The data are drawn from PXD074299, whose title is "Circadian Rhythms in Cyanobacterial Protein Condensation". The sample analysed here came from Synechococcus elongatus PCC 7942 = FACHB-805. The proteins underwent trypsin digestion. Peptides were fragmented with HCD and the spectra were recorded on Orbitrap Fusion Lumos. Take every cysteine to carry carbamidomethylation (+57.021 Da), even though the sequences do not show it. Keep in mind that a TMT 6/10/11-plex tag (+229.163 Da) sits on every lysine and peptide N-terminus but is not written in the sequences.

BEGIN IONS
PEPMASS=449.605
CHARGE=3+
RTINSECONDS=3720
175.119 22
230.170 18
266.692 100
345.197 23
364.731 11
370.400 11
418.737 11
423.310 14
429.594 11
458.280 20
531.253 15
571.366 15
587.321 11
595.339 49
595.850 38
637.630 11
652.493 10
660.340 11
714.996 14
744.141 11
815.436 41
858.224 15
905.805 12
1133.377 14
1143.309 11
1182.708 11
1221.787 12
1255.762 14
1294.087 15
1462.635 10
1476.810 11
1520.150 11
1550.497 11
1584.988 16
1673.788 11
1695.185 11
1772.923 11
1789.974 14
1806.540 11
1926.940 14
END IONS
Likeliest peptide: DILEDKR
Probability correct: 0.55
Other possibilities: DLLEDKR (0.40)
These differ only by I and L, which have the same mass.
Fragment annotation, assuming the first:
175.119 → y1
230.170 → intact tag
266.692 → y2++
345.197 → b1
458.280 → b2
571.366 → b3
815.436 → b5